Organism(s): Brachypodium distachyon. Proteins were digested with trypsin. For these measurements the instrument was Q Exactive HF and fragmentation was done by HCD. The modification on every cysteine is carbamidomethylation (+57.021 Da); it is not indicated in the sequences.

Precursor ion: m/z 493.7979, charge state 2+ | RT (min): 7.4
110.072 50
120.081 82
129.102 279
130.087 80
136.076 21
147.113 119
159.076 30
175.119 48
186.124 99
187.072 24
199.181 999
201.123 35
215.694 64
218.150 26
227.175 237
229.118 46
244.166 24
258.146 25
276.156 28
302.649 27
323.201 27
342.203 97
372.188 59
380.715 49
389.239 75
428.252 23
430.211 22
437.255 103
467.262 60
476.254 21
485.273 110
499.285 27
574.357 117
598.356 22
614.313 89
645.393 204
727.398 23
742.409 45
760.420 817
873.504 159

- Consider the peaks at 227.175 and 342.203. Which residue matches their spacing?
  Difference 115.028, in line with aspartate (D) (residue mass 115.027).

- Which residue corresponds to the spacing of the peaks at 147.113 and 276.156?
  Gap: 129.043 | Match: glutamate (E) | Residue mass: 129.043

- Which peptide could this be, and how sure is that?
    LLDAGKLEK (prob. 0.99)

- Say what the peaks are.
  y1 = 147.113 | y2 = 276.156 | y3 = 389.239 | y5 = 574.357 | y6 = 645.393 | y6²⁺ = 323.201 | y7 = 760.420 | y7²⁺ = 380.715 | y8 = 873.504 | y8²⁺ = 437.255 | b2 = 227.175 | b3 = 342.203 | b6 = 598.356 | y1-H2O = 129.102 | y1-NH3 = 130.087 | y2-H2O = 258.146 | y7-H2O = 742.409 | y8-H2O²⁺ = 428.252 | a2 = 199.181 | internal DA-CO = 159.076 | internal GK = 186.124 | internal DA = 187.072 | internal LD-CO = 201.123 | internal LD = 229.118 | internal DAGK = 372.188